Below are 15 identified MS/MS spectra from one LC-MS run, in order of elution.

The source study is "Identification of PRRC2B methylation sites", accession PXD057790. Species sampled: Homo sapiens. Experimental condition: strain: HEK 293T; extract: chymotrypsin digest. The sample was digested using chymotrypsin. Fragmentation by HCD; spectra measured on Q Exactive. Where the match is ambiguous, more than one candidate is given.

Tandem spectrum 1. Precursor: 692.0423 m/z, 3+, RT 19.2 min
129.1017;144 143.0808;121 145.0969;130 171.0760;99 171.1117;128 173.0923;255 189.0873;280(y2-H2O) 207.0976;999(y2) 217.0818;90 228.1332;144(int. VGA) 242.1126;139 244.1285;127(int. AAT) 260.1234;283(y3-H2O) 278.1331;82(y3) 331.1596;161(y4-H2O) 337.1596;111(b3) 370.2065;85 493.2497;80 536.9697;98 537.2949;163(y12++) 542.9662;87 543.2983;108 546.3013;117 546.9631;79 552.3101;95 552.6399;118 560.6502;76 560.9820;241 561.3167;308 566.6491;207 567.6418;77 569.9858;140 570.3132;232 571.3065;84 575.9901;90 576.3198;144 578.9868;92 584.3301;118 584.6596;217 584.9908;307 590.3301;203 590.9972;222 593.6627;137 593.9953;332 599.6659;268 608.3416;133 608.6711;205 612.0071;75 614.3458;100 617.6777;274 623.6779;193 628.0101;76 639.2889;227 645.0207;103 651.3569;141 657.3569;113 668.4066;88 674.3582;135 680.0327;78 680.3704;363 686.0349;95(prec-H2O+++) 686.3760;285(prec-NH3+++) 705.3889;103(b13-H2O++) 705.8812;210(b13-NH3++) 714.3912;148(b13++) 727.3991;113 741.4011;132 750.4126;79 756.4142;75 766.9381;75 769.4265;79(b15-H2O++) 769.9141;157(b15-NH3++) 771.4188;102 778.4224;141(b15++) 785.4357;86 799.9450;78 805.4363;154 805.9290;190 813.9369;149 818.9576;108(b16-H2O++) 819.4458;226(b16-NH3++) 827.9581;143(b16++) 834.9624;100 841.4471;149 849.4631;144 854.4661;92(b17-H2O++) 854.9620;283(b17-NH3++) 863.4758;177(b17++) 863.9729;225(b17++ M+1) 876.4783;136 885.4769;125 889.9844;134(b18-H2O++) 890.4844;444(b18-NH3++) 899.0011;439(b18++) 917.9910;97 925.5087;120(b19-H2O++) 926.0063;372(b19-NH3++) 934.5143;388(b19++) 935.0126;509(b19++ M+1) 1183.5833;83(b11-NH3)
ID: QAHHAKKEAAQKVGAVAAATS (prob. 90%)
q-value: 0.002 | Protein's organism: Homo sapiens

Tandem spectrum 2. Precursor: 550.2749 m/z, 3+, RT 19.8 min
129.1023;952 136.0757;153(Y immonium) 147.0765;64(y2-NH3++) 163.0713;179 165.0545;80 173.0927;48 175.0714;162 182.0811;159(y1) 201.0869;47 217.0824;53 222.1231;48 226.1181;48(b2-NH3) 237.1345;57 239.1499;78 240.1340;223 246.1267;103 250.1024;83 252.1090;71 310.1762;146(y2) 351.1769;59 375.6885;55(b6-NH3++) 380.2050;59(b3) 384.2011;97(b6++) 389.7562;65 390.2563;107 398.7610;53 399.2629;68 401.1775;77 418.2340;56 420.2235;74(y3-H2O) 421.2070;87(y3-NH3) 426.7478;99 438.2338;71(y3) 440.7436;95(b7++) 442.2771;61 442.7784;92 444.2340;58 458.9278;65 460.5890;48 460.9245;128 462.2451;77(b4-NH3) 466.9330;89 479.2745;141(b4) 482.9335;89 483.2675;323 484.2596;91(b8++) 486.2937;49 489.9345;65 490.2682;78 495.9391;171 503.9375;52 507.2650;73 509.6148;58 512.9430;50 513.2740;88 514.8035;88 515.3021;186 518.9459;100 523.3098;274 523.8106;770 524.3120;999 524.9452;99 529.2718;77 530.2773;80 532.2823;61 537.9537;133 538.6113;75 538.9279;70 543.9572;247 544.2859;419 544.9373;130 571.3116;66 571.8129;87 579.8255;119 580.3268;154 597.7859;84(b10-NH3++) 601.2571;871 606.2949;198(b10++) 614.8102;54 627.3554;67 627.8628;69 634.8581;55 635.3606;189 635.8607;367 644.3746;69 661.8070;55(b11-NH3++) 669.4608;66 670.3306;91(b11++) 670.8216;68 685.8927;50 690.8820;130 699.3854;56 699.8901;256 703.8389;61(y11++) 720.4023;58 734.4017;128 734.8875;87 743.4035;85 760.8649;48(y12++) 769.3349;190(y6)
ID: KNHVKC(cam)ISEDQKY (prob. 99%)
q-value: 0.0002 | Protein's organism: Homo sapiens

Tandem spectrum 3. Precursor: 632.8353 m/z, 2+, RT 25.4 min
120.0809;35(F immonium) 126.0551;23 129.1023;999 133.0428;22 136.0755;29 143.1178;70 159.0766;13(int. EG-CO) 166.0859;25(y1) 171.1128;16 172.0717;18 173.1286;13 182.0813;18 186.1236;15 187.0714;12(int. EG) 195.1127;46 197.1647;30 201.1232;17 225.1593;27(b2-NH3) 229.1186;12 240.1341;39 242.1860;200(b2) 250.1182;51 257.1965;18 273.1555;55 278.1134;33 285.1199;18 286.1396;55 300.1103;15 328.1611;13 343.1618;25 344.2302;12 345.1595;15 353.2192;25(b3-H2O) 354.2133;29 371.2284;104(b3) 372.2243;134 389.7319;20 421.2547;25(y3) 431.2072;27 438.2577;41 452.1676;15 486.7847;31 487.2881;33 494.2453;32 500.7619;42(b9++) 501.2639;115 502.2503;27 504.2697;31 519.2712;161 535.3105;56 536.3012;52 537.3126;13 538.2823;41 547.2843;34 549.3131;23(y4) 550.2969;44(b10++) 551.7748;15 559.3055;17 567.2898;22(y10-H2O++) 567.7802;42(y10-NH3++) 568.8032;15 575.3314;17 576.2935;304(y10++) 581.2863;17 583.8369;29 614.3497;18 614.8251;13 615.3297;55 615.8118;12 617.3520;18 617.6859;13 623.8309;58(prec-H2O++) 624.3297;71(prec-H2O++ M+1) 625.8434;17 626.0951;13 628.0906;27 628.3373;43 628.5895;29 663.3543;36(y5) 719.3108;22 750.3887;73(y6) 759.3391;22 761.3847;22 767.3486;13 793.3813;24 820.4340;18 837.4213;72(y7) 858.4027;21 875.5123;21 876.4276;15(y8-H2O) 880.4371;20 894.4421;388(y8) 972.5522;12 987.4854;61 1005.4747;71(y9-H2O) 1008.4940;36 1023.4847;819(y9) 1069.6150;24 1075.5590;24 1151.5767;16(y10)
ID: LKEGSSNQRVF (prob. 99%)
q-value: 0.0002 | Protein's organism: Homo sapiens

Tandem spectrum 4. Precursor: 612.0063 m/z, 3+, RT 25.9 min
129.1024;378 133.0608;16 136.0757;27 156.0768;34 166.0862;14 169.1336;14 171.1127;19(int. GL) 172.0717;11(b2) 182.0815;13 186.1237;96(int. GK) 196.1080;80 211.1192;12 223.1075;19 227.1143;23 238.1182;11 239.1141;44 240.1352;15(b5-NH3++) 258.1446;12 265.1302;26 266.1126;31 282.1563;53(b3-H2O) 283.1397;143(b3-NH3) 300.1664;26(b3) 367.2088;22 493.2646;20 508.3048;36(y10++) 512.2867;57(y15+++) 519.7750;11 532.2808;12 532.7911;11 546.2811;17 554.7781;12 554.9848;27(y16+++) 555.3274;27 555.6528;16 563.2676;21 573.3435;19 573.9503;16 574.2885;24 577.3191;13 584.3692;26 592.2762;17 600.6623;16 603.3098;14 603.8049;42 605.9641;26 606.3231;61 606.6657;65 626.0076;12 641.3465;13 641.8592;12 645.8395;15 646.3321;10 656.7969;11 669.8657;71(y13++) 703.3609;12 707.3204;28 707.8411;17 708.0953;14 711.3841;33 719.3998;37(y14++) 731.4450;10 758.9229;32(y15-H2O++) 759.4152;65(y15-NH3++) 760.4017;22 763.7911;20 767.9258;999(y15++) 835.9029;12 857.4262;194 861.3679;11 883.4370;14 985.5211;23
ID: NGKPVGHEGGLRGSSRLL (prob. 90%)
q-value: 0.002 | Protein's organism: Homo sapiens

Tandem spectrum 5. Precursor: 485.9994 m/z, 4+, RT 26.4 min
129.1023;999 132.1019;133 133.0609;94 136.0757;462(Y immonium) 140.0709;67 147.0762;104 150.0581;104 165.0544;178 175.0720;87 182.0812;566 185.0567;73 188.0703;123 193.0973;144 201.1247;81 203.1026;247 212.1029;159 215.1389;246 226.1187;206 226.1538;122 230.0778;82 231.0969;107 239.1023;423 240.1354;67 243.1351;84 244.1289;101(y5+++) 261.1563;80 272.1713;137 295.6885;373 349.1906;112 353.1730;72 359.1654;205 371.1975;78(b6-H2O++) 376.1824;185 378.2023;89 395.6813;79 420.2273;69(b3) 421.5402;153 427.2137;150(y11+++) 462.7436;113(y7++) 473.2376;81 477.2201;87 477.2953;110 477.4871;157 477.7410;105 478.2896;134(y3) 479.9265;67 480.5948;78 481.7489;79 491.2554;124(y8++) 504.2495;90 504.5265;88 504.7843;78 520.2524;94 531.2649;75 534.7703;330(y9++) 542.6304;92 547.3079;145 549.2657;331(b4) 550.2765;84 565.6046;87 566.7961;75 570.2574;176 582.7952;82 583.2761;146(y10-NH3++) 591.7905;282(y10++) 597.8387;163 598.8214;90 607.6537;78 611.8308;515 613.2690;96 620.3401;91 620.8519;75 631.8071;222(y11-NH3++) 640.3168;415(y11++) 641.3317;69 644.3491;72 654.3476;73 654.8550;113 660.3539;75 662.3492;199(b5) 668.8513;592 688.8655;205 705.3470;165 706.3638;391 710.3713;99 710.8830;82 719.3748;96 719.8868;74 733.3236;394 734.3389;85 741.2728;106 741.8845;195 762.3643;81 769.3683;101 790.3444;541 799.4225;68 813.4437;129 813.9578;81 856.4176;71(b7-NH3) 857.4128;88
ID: KYQELPNSGPPHDRRF (prob. 99%)
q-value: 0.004 | Protein's organism: Homo sapiens

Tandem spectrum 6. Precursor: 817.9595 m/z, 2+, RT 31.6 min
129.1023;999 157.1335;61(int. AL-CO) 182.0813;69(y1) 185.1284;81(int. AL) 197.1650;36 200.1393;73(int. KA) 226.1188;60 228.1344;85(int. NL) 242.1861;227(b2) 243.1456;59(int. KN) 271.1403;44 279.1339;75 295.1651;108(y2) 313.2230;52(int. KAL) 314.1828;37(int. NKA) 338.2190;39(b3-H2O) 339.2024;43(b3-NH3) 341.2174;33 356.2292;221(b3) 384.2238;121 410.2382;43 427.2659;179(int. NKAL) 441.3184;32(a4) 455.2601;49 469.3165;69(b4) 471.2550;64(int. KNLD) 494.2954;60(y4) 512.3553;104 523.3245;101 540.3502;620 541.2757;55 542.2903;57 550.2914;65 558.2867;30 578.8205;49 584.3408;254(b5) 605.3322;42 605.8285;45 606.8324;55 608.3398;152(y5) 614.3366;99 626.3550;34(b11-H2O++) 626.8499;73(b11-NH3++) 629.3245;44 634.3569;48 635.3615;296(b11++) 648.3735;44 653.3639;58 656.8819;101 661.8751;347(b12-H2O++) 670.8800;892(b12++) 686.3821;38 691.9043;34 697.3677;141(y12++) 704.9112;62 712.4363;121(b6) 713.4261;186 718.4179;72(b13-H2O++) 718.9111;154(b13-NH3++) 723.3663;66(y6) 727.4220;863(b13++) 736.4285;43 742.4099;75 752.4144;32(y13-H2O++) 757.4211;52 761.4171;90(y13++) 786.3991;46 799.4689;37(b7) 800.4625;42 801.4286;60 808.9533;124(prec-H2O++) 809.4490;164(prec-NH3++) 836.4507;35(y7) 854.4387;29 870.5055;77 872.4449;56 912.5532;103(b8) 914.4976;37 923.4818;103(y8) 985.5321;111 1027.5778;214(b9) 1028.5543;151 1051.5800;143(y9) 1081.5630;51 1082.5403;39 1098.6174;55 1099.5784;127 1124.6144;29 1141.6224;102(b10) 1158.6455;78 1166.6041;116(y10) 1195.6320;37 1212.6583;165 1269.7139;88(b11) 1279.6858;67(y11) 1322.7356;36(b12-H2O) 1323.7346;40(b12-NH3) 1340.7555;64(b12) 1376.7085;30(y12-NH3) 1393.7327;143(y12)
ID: IKNLDKSIDNKALY (prob. 99%)
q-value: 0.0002

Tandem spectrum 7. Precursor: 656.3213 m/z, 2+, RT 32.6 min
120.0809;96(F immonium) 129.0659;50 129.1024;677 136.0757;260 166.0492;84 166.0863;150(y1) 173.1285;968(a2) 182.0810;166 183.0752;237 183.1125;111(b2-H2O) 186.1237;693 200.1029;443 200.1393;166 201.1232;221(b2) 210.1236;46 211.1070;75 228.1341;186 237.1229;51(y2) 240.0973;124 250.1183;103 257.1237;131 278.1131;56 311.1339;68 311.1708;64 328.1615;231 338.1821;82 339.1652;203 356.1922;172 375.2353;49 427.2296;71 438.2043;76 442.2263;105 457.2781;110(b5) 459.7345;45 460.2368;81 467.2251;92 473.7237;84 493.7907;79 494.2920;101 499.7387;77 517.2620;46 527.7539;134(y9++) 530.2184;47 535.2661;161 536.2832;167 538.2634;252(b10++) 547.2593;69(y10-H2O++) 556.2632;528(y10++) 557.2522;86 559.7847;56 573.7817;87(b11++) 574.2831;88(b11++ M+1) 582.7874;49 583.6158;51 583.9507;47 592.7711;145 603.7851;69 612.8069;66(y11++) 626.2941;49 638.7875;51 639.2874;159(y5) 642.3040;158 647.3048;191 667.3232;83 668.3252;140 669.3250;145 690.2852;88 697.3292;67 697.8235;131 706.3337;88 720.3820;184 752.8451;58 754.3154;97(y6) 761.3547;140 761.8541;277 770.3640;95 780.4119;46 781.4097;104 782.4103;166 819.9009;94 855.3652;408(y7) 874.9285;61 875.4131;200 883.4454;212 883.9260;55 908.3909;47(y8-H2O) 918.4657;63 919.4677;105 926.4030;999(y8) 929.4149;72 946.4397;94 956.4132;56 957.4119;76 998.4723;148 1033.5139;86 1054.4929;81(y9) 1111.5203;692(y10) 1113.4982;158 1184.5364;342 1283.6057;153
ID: SIGKATDRMDAF (prob. 99%)
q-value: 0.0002 | Protein's organism: Homo sapiens

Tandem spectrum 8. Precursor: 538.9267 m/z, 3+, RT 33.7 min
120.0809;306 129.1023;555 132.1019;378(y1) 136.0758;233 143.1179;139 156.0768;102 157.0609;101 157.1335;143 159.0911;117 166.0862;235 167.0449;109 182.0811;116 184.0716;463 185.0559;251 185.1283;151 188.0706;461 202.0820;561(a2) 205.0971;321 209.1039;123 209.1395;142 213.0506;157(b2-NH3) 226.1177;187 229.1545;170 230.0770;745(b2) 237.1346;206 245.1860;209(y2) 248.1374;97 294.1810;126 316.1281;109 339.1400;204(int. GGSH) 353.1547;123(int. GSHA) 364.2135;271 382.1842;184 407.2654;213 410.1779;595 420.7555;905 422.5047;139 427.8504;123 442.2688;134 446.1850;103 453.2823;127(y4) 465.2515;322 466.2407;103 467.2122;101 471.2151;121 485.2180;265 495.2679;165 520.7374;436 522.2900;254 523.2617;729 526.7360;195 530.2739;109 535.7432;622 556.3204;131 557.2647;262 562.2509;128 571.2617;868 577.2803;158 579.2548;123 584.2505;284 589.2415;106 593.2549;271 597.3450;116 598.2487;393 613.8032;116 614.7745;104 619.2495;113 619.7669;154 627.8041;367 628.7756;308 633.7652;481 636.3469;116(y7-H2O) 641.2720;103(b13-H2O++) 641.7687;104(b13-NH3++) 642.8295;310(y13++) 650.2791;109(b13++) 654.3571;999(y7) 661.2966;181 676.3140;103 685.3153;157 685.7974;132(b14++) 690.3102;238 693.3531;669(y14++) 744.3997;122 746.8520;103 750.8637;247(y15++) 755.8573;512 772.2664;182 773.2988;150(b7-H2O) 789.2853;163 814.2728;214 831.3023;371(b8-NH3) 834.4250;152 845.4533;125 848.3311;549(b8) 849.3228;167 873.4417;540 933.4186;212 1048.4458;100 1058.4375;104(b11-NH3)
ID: NDTC(cam)RSGGLGGSHALL (prob. 99%)
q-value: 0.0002 | Protein's organism: Homo sapiens

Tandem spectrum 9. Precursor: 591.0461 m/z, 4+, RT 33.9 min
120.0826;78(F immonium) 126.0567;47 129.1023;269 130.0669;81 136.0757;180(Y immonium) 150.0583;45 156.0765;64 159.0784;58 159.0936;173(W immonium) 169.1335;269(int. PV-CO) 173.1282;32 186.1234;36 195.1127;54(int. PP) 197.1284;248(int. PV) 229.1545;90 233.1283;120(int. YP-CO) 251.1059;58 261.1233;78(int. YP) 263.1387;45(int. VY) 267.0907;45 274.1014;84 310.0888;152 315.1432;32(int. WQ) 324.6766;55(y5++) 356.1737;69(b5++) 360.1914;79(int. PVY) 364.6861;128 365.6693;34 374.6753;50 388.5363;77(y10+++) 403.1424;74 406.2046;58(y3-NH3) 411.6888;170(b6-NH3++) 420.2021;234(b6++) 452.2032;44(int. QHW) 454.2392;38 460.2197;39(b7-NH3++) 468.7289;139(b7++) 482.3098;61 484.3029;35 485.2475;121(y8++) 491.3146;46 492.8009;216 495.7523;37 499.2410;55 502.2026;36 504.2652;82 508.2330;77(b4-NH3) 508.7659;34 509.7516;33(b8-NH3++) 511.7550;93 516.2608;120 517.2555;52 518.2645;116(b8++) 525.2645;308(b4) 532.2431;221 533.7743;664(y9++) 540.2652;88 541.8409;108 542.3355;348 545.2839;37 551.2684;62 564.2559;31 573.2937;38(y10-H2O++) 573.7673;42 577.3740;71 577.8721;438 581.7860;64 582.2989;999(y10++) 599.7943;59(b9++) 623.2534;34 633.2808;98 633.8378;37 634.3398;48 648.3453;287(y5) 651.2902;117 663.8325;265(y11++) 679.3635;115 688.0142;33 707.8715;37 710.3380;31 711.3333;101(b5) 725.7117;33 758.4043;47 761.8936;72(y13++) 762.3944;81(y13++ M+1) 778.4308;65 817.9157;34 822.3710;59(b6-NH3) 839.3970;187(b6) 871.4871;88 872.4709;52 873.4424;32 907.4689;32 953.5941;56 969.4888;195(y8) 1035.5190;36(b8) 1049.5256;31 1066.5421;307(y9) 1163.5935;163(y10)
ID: KMQHWQPVYPPPSHPQRTF (prob. 99%)
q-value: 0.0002 | Protein's organism: Homo sapiens

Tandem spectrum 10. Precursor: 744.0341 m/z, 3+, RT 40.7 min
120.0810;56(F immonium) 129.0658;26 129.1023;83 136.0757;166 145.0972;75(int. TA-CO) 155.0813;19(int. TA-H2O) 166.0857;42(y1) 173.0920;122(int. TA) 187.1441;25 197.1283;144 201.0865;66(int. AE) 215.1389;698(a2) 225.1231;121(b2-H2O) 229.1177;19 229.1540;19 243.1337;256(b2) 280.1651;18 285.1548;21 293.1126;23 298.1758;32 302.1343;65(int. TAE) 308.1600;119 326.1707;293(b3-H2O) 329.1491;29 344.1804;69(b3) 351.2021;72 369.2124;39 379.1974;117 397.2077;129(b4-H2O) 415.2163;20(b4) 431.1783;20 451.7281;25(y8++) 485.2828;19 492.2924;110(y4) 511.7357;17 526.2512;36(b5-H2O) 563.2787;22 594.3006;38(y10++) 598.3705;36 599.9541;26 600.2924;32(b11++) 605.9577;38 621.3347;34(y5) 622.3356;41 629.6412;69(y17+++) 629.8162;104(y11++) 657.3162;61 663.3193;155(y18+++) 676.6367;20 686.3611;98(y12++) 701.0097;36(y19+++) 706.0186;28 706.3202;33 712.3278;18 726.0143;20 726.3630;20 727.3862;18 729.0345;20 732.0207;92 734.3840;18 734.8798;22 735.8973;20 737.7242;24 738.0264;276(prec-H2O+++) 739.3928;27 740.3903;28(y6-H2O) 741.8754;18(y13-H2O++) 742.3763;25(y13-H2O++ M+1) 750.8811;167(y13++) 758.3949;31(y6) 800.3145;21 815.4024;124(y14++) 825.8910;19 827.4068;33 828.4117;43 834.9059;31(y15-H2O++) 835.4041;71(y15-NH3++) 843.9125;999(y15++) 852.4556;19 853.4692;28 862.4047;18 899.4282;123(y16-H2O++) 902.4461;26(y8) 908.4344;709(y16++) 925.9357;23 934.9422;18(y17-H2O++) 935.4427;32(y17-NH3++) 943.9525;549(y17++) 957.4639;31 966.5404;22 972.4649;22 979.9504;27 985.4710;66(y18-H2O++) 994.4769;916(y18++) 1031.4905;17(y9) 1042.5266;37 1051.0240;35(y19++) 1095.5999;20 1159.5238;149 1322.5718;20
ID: ELTAEGEEIAREGSHEARVF (prob. 90%)
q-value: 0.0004 | Protein's organism: Homo sapiens

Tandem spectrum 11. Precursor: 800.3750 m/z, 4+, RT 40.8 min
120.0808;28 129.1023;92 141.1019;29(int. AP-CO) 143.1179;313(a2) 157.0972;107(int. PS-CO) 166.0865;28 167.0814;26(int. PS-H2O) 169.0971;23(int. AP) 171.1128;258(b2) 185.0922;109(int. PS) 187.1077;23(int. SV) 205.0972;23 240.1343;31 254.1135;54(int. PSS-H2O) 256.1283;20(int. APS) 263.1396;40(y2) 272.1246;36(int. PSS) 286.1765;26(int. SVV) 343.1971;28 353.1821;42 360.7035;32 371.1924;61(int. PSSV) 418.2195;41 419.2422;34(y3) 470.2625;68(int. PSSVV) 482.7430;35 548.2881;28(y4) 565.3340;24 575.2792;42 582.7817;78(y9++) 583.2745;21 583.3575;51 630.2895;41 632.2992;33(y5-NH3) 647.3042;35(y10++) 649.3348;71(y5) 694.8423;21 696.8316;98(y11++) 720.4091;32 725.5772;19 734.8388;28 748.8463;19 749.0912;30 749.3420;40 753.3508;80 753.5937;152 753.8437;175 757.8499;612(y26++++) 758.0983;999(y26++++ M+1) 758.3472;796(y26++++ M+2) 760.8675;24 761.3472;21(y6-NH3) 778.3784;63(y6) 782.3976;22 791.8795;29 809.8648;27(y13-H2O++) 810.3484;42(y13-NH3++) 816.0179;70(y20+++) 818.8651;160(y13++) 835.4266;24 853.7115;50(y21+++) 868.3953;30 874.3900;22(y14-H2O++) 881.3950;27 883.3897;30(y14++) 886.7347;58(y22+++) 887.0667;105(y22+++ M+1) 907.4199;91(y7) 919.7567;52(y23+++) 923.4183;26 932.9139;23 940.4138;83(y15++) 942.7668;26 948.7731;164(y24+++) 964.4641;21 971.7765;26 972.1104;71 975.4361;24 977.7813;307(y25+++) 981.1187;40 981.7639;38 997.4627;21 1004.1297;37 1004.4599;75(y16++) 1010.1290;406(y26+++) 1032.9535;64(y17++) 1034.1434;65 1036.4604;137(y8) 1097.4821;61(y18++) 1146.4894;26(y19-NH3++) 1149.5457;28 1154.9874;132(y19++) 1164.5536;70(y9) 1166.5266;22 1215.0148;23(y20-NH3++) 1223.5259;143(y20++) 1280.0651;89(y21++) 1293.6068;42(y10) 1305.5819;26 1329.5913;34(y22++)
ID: VAPSSVVLHDEGQNEEDVEKEEETERML (prob. 99%)
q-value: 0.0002 | Protein's organism: Homo sapiens

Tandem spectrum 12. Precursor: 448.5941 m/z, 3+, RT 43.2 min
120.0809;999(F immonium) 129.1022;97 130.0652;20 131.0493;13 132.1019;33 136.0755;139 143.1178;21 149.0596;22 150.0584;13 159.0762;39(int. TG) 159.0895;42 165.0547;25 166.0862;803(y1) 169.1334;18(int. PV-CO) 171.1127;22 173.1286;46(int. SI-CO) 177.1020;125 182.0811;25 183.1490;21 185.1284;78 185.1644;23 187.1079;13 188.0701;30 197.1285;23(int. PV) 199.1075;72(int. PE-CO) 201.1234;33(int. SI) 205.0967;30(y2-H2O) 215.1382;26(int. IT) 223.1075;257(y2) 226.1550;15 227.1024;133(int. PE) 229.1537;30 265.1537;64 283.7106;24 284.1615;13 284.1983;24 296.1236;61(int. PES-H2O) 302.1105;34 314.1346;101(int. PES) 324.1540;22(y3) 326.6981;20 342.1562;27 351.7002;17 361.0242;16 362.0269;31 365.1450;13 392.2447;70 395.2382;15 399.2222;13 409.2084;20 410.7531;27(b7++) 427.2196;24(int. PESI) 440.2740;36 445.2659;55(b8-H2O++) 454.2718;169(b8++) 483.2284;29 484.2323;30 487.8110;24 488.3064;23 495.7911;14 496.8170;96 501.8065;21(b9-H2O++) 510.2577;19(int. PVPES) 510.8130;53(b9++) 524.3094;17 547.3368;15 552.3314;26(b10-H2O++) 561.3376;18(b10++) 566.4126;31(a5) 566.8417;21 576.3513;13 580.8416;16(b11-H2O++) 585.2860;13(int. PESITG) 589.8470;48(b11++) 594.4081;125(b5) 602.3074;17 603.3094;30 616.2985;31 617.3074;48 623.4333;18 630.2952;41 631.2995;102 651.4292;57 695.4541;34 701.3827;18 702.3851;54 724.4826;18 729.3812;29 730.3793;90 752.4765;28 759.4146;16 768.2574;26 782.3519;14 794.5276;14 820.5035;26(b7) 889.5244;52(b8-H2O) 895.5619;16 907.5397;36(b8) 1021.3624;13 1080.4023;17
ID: KRLPVPESITGF (prob. 99%)
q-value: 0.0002 | Protein's organism: Homo sapiens

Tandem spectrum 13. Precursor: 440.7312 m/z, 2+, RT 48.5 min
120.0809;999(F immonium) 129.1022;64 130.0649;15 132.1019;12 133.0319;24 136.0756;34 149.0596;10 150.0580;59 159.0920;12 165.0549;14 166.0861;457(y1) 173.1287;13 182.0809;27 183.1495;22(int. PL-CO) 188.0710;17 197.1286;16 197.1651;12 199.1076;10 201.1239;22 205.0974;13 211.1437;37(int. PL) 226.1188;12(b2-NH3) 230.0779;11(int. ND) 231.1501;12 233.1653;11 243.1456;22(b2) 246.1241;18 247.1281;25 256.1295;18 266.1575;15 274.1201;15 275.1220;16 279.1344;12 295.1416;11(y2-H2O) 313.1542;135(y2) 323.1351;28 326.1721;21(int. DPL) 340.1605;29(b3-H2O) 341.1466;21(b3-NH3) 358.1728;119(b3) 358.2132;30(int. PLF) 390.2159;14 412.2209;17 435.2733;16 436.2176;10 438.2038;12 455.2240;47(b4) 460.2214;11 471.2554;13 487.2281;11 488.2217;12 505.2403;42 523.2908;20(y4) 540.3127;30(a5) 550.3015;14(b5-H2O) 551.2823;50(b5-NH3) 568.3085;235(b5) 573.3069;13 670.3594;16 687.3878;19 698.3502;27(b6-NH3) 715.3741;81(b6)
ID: KNDPLFF (prob. 99%)
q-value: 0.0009 | Protein's organism: Homo sapiens

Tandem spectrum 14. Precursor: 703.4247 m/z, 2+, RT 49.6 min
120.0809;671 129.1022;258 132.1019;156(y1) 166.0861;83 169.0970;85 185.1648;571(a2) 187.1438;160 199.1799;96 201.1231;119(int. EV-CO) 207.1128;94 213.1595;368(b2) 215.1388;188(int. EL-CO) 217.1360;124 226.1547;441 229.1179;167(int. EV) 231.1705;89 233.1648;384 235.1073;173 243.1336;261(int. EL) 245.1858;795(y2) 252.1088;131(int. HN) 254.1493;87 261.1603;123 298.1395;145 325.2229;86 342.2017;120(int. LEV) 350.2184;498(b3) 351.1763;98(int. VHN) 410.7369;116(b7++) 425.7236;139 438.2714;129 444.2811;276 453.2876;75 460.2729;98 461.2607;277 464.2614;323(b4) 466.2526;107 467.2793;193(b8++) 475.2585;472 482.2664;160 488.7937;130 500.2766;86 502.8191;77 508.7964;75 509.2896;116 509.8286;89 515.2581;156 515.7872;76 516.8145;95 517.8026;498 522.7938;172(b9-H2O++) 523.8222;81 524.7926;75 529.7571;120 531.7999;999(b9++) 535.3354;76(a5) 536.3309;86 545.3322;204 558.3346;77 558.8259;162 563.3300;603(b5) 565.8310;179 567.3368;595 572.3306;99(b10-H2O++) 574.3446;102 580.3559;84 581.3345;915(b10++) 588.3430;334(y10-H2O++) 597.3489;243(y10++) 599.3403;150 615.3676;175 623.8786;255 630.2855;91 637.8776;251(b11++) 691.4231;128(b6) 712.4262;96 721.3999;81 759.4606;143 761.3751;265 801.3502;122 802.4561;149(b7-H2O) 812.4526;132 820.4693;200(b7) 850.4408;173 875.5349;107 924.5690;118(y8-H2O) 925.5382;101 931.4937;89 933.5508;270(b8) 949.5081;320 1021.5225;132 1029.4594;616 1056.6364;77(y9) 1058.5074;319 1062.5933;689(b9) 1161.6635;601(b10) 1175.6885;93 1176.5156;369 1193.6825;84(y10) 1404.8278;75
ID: LVHNVKELEVLL (prob. 99%)
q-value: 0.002 | Protein's organism: Homo sapiens

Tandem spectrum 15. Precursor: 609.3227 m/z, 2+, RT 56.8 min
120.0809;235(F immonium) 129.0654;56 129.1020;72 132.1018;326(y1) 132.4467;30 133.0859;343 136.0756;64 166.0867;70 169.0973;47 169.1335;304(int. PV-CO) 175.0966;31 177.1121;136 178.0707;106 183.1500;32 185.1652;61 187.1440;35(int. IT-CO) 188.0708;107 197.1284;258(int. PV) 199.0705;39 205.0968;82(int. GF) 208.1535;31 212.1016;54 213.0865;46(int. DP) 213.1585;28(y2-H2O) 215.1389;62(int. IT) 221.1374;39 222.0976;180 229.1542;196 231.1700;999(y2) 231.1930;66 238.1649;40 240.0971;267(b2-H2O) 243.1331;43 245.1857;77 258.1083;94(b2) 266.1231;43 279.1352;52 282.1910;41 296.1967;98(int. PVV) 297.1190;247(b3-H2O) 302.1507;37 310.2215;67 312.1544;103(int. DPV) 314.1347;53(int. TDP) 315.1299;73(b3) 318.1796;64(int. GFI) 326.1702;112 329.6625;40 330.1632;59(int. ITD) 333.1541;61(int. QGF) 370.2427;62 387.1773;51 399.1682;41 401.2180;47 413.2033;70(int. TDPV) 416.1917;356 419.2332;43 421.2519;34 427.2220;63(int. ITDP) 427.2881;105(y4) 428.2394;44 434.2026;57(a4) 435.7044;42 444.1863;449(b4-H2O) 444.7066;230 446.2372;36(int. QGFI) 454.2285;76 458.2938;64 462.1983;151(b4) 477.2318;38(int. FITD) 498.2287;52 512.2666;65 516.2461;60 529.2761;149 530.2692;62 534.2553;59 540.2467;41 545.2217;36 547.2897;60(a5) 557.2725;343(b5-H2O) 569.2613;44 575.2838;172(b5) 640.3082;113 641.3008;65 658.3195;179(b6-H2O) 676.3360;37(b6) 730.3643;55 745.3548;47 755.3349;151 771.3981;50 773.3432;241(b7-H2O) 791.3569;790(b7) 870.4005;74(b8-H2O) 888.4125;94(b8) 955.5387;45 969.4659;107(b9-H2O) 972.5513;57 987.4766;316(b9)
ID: EQGFITDPVVL (prob. 99%)
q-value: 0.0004